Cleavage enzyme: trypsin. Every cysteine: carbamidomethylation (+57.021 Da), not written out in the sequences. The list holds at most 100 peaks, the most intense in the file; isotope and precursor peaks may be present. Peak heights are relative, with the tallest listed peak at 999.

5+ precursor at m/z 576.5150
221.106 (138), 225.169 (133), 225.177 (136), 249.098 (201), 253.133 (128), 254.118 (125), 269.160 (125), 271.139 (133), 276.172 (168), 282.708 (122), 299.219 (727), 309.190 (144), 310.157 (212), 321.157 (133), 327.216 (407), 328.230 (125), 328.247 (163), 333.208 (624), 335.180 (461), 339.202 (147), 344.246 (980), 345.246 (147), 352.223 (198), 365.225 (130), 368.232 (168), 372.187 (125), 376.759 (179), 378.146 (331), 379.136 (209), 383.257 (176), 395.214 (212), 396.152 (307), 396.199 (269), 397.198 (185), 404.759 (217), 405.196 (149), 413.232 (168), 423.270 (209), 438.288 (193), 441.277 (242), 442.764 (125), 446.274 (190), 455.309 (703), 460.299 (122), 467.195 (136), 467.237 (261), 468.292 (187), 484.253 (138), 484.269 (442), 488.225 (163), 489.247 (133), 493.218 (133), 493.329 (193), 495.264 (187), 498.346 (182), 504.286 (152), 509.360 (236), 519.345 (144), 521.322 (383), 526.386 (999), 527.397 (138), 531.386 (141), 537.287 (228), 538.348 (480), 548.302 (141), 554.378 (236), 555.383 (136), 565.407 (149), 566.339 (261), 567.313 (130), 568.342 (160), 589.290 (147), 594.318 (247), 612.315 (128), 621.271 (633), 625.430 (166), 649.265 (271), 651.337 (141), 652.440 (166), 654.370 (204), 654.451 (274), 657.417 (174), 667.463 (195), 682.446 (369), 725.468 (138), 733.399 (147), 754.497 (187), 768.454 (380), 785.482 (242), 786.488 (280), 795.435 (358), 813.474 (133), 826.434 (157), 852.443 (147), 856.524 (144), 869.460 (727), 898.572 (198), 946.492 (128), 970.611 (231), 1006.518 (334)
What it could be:
#1 RLGKVQMLAQAAEEHPLHGGTGIAHTR | very likely
Molecular formula: C123H204N42O36S | Calculated mass: 2877.5144 Da | Bonds covered: 12 of 26 | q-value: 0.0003 | Neutral mass: 2877.539 Da | Order not fixed by the main ion series: R1-G3, L8-A9, Q10-L17, G19-T21, G22-I23, T26-R27
Peak identities: 526.386 is a(5), 299.219 is a(3), 869.460 is y(9), 455.309 is b(4), 333.208 is b(9)³⁺, 484.269 is y(4), 327.216 is b(3), 682.446 is b(6), 1006.518 is y(10), 396.152 is internal-EEH, 396.199 is y(3)-NH3, 467.237 is y(4)-NH3, 785.482 is a(7), 554.378 is b(5), 395.214 is y(3)-H2O, 654.370 is y(6), 438.288 is b(4)-NH3, 276.172 is y(2), 413.232 is y(3), 852.443 is y(9)-NH3, 555.383 is b(5) 13C, 271.139 is internal-AQA, 813.474 is b(7)